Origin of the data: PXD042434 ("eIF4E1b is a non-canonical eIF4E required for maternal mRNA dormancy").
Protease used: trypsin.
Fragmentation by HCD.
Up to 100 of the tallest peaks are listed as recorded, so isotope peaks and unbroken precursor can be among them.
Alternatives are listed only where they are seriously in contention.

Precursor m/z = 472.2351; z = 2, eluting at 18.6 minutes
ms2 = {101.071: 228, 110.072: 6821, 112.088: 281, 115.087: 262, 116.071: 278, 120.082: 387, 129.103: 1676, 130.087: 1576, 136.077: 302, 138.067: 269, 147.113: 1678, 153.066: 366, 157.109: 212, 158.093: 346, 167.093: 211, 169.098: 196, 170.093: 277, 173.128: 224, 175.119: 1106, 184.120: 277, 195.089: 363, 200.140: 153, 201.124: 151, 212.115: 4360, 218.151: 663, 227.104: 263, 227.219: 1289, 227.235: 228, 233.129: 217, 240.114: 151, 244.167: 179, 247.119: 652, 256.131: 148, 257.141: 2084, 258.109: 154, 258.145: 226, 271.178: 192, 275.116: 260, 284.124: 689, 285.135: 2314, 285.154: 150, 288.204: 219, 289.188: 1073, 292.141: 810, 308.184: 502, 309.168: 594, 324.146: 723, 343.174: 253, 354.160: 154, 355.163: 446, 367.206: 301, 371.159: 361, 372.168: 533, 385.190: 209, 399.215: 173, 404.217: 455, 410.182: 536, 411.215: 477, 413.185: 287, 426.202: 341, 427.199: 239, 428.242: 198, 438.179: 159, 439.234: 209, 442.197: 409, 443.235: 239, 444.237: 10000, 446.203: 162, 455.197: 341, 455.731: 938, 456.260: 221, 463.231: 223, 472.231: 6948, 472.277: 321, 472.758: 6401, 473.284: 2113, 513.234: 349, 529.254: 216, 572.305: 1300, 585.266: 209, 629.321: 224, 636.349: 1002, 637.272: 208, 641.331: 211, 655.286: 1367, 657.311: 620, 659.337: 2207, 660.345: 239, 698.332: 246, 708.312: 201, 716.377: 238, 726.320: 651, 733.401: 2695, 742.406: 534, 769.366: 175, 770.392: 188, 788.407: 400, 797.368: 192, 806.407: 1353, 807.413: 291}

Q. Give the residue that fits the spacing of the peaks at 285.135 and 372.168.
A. Gap 87.033: serine (S), residue mass 87.032.

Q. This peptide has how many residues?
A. The peptide is 9 residues long.

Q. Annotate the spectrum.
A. 110.072 -> immonium H, 120.082 -> immonium F, 129.103 -> y(1)-H2O, 130.087 -> y(1)-NH3, 147.113 -> y(1), 200.140 -> y(2)-H2O, 201.124 -> y(2)-NH3, 218.151 -> y(2), 256.131 -> SPA internal, 257.141 -> a(2), 258.109 -> ADA internal, 258.145 -> a(2) isotope, 271.178 -> y(3)-H2O, 284.124 -> PAD internal, 285.135 -> b(2), 289.188 -> y(3), 354.160 -> b(3)-H2O, 355.163 -> PADA internal, 371.159 -> SPAD internal, 372.168 -> b(3), 404.217 -> y(4), 426.202 -> PADAA internal, 463.231 -> p-H2O 2+, 572.305 -> y(6), 637.272 -> b(6)-H2O, 641.331 -> y(7)-H2O, 655.286 -> b(6), 659.337 -> y(7), 660.345 -> y(7) isotope, 698.332 -> a(7), 708.312 -> b(7)-H2O, 726.320 -> b(7), 769.366 -> a(8), 797.368 -> b(8), 806.407 -> y(8), 807.413 -> y(8) isotope

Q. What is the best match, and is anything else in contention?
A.
- HFSPADAAK - very strong, 99%

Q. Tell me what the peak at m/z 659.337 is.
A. m/z 659.337 corresponds to y(7), i.e. the last 7 residues (SPADAAK), charge 1+.

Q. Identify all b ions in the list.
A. b2, b3, b6, b7 and b8.

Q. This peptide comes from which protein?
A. Ubiquitin-like protein 4A (ubl4a, Q7ZWB2), residues 107 to 115.

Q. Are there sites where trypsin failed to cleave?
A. Missed cleavages: none.